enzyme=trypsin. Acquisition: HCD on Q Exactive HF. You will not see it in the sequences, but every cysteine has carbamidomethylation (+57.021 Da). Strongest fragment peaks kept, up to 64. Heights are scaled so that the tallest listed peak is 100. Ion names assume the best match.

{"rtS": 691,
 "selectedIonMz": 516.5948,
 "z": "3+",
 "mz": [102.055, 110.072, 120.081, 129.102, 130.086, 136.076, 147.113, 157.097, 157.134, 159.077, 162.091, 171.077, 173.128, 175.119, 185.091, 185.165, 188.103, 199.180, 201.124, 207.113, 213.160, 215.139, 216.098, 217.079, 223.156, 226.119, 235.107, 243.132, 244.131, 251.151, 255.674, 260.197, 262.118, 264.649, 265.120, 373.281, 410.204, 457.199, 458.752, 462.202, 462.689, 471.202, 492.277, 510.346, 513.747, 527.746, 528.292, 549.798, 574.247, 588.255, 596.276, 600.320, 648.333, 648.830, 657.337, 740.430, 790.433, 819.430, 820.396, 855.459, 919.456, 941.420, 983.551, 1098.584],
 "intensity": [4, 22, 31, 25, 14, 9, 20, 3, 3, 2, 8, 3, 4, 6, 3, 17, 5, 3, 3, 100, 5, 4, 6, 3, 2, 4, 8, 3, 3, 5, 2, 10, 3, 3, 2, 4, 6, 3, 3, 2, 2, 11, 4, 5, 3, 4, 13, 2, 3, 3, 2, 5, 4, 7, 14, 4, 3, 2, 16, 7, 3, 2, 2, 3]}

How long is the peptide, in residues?
Peptide length = 13 residues.

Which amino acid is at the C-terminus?
Lysine, symbol K.

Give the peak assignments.
y(1)+ +K = 147.11; y(2)+ +I = 260.20; y(3)+ +L = 373.28; y(4)+ +H = 510.35; y(4)++ = 255.67; y(6)+ +TE = 740.43; y(7)+ +D = 855.46; y(8)+ +K = 983.55; y(8)++ = 492.28; y(9)+ +D = 1098.58; y(9)++ = 549.80; y(10)++ +T = 600.32; y(11)++ +N = 657.34; b(2)+ +SF = 235.11; b(10)++ = 588.26; y(1)-H2O+ = 129.10; y(1)-NH3+ = 130.09; y(11)-H2O++ = 648.33; y(11)-NH3++ = 648.83; a(2)+ = 207.11; internal NT-CO = 188.10; internal NT = 216.10; internal HL-CO = 223.16; internal DK = 244.13; internal HL = 251.15; internal FN = 262.12; immonium E = 102.06; immonium H = 110.07; immonium F = 120.08

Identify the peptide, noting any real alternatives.
SFNTDKDTEHLIK, 99%

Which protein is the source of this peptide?
UTP--glucose-1-phosphate uridylyltransferase (UGP1, P32861), residues 160 to 172.

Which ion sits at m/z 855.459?
m/z 855.459 is identified as y(7)+, representing the last 7 residues (DTEHLIK), charge 1+.

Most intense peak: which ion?
The ion a(2)+ gives the peak at m/z 207.113; it corresponds to the first 2 residues (SF), charge 1+, minus CO.